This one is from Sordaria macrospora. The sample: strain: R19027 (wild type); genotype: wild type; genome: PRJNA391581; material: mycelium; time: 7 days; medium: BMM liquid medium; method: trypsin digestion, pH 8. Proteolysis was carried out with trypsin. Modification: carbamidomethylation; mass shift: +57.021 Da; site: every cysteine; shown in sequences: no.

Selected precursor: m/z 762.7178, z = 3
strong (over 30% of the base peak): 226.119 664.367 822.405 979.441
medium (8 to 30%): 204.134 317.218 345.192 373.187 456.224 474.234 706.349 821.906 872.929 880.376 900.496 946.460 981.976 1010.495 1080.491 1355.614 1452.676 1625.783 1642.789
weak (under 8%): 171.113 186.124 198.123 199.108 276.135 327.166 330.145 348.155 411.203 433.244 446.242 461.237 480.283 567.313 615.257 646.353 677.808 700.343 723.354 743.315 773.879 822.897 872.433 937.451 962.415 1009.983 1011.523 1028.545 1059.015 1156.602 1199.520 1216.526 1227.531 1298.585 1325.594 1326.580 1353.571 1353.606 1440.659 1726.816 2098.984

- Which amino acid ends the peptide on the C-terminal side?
  Residue: lysine (K).

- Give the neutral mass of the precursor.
  Multiplying (m/z − 1.00728) by 3 gives a neutral mass of 2285.132 Da.

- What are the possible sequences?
    AVPGAFTPTCQQQHVPSYLGK [0.99]

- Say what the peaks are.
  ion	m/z
b2+	171.113
y2-H2O+	186.124
y2+	204.134
int(PGA)	226.119
int(GAF)	276.135
y3+	317.218
int(PSY-H2O)	330.145
int(PSY)	348.155
int(PGAF)	373.187
int(PSYL)	461.237
int(PGAFT)	474.234
y4+	480.283
y5+	567.313
int(PTCQQ)	615.257
y6-H2O+	646.353
y6+	664.367
int(PTCQQQ)	743.315
y14++	821.906
y15++	872.433
y8+	900.496
y16-NH3++	937.451
y18++	1009.983
y9-NH3+	1011.523
y9+	1028.545
y10+	1156.602
y14-NH3+	1625.783
y14+	1642.789
y15-NH3+	1726.816
y19-NH3+	2098.984

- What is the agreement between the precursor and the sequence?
  Taking 762.7160 as the calculated m/z, the error equals +2.3 ppm.

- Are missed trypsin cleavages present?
  None were missed.